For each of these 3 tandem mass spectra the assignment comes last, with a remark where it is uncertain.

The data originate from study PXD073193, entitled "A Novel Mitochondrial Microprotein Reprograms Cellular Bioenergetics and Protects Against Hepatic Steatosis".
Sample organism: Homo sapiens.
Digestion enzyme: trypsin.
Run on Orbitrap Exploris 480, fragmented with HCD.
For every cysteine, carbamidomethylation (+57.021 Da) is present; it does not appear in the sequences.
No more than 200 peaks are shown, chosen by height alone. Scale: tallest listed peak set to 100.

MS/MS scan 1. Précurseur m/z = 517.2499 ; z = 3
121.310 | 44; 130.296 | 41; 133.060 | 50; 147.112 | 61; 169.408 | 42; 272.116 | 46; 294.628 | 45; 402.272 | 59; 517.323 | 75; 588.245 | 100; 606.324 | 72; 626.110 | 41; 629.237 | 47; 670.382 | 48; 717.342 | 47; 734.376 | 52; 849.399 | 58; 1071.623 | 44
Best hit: APGM(+15.99)NTIDQGM(+15.99)AALK, fair; alternatively AP(+15.99)GMNTIDQGM(+15.99)AALK, speculative
The fragments leave the site open.
Marked peaks (first sequence): y1 at 147.112 | y4 at 402.272 | b6 at 588.245 | y6 at 606.324 | y7-CH4SO at 670.382 | y7 at 734.376 | y8 at 849.399

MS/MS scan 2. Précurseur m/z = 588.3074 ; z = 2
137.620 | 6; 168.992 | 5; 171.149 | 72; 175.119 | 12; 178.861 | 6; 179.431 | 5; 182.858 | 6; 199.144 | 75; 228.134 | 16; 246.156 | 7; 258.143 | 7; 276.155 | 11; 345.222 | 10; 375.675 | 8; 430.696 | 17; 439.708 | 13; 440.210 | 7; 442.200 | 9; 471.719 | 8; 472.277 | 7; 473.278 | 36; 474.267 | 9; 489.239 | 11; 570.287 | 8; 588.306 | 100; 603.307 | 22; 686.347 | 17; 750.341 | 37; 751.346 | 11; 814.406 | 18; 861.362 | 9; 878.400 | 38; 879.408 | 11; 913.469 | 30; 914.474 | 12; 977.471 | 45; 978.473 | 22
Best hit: VVVQM(+15.99)EEVAR, firm
Chemical formula: C49H86N14O17S
Monoisotopic mass: 1174.6016 Da
Marked peaks: a2 at 171.149 | y1 at 175.119 | b2 at 199.144 | internal VQ at 228.134 | y2 at 246.156 | y3 at 345.222 | y6^2 at 375.675 | y7-H2O^2 at 430.696 | y7^2 at 439.708 | y7^2 isotope at 440.210 | y4 at 474.267 | y8^2 at 489.239 | parent^2 at 588.306 | y5 at 603.307 | y6-CH4SO at 686.347 | y6 at 750.341 | y6 isotope at 751.346 | y7-CH4SO at 814.406 | y7 at 878.400 | y7 isotope at 879.408 | y8-CH4SO at 913.469 | y8-CH4SO isotope at 914.474 | y8 at 977.471 | y8 isotope at 978.473

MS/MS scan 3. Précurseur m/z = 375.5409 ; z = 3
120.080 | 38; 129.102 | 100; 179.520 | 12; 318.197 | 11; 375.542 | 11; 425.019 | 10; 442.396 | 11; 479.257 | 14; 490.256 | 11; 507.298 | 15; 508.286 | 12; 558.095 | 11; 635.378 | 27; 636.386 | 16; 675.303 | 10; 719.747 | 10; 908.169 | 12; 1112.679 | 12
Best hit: KKSYVESQR, good
Chemical formula: C48H81N15O16
Monoisotopic mass: 1123.5986 Da
Marked peaks: b2^2 at 129.102 | parent^3 at 375.542 | b4 at 507.298